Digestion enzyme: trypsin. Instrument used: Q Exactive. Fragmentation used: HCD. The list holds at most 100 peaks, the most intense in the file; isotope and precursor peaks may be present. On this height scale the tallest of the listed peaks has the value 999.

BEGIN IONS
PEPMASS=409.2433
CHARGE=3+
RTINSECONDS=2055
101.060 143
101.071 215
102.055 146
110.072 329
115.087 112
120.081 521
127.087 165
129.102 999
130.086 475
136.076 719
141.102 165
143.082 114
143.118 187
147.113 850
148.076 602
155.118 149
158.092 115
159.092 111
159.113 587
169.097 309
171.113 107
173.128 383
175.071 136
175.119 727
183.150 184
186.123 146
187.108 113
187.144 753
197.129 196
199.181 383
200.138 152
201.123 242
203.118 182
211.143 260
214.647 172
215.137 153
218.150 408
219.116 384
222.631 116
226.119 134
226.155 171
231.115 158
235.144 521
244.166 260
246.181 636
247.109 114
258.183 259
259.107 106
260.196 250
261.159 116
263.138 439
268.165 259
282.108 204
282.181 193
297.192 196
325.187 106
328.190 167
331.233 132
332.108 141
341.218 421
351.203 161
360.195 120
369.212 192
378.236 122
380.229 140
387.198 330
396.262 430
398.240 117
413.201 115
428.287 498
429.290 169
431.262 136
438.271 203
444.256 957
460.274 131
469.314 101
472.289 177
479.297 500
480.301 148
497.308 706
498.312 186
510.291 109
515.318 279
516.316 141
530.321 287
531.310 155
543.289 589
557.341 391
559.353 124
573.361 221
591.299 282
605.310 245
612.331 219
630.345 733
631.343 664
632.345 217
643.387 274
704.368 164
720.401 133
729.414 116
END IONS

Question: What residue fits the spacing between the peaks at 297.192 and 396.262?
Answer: A gap of 99.070 fits valine (V), residue mass 99.068.

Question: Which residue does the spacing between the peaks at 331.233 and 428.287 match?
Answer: Gap of 97.054 observed, consistent with residue mass 97.053 for proline (P).

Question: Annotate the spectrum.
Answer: 147.113 is y1 +K, 218.150 is y2 +A, 331.233 is y3 +L, 428.287 is y4 +P, 214.647 is y4 2+, 515.318 is y5 +S, 630.345 is y6 +D, 729.414 is y7 +V, 226.155 is b2 +KP, 297.192 is b3 +A, 396.262 is b4 +V, 497.308 is b5 +T, 129.102 is y1-H2O, 130.086 is y1-NH3, 200.138 is y2-H2O, 201.123 is y2-NH3, 612.331 is y6-H2O, 479.297 is b5-H2O, 469.314 is a5, 268.165 is int PAV, 282.181 is int PLA, 369.212 is int PAVT, 413.201 is int DSPL, 429.290 is y4 iso1, 480.301 is b5-H2O iso1, 498.312 is b5 iso1

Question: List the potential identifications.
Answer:
  KPAVTVDSPLAK (secure, 99%)